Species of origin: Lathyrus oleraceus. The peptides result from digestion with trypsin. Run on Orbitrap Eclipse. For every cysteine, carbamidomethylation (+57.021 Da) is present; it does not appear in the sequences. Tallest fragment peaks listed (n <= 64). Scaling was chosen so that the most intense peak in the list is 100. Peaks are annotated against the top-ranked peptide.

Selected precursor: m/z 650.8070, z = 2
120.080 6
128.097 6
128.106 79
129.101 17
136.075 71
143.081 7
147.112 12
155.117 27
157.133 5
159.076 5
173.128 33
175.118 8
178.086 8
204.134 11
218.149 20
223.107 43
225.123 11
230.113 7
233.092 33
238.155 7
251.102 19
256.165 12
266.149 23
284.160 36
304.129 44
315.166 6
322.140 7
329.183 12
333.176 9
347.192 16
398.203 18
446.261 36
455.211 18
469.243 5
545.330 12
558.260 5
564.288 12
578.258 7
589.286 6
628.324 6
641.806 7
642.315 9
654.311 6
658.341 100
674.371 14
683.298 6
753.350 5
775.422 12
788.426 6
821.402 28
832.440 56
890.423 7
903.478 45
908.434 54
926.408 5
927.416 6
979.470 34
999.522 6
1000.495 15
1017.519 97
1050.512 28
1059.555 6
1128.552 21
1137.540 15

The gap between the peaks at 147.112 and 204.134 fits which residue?
The gap amounts to 57.022; the matching residue is glycine (G) at residue mass 57.021.

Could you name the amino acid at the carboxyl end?
The residue is lysine (K).

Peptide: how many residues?
It has 12 residues.

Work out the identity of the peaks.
{"y1-H2O": 129.101, "immonium Y": 136.075, "internal AA": 143.081, "y1": 147.112, "internal SA": 159.076, "y2": 204.134, "a2": 223.107, "internal SAA": 230.113, "b2-H2O": 233.092, "b2": 251.102, "b3-H2O": 304.129, "y3-H2O": 315.166, "b3": 322.140, "y3": 333.176, "y4": 446.261, "internal PDLE": 455.211, "p-H2O++": 641.806, "y6": 658.341, "y7": 821.402, "y8-H2O": 890.423, "y8": 908.434, "y9": 979.470, "y10": 1050.512, "y11": 1137.540}

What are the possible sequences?
YSAASYPDLEGK (prob. 99%)

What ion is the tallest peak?
Peak at m/z 658.341, assigned y6: the last 6 residues (PDLEGK), charge 1+.

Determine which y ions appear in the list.
y1, y2, y3, y4, y6, y7, y8, y9, y10 and y11.

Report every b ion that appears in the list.
b2 and b3.

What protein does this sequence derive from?
ACT domain-containing protein (KIW84_071645, A0A9D4ZTD7, Pisum sativum), residues 235 to 246.